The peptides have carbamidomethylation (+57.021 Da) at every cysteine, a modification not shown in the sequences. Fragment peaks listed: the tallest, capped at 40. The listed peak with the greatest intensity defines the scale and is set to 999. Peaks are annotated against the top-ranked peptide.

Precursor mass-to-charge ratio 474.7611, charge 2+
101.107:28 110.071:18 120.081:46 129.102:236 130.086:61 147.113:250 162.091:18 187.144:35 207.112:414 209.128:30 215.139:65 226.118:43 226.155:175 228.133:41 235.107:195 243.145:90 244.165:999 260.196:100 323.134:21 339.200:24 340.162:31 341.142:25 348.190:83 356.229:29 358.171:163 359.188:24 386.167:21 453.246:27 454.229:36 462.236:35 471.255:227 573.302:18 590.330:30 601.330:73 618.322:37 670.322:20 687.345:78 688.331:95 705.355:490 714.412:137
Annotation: 147.113 [y1], 244.165 [y2], 359.188 [y3], 601.330 [y5], 714.412 [y6], 235.107 [b2], 348.190 [b3], 462.236 [b4], 590.330 [b5], 705.355 [b6], 129.102 [y1-H2O], 130.086 [y1-NH3], 226.155 [y2-H2O], 573.302 [b5-NH3], 687.345 [b6-H2O], 688.331 [b6-NH3], 207.112 [a2], 228.133 [LN internal], 243.145 [NK internal], 356.229 [LNK internal], 358.171 [NKD internal], 471.255 [LNKD internal], 101.107 [imm. K], 120.081 [imm. F]
Candidate peptides: {"SFLNKDPK": "99%"}
Chemical formula: C43H69N11O13 | Theoretical neutral mass: 947.5076 Da | Precursor error: +0.0 ppm | Bond coverage: 6 of 7 | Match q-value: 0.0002 | Measured neutral mass: 947.508 Da | Residues whose order the peaks leave open: S1-F2

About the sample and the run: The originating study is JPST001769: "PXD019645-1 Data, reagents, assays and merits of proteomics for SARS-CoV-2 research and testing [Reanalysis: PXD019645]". Digestion: trypsin. The mass spectrometer was Orbitrap Fusion Lumos.